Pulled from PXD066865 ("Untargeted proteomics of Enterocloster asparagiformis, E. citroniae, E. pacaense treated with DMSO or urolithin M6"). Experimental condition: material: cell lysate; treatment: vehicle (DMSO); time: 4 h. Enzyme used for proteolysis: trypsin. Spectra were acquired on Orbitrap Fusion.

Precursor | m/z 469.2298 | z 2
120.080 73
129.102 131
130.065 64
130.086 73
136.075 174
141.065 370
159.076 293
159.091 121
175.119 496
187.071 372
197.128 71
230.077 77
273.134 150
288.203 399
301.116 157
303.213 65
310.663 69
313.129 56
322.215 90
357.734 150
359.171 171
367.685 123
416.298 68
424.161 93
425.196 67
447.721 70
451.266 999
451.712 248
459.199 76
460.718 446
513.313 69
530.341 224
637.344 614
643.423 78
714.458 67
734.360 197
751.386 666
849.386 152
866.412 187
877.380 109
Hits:
- ADNWYLR (0.99)
Mods: none
Calculated mass: 936.4454 Da
Share of listed intensity explained: 69%
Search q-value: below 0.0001
Fragment matches: 451.266 (y3) | 751.386 (y5) | 637.344 (y4) | 175.119 (y1) | 460.718 (parent-NH3++) | 288.203 (y2) | 187.071 (b2) | 159.076 (a2) | 734.360 (y5-NH3) | 866.412 (y6) | 136.075 (immonium Y) | 301.116 (b3) | 849.386 (y6-NH3) | 367.685 (y5-NH3++) | 159.091 (immonium W) | 230.077 (int DN) | 310.663 (y4-NH3++) | 425.196 (y6-NH3++)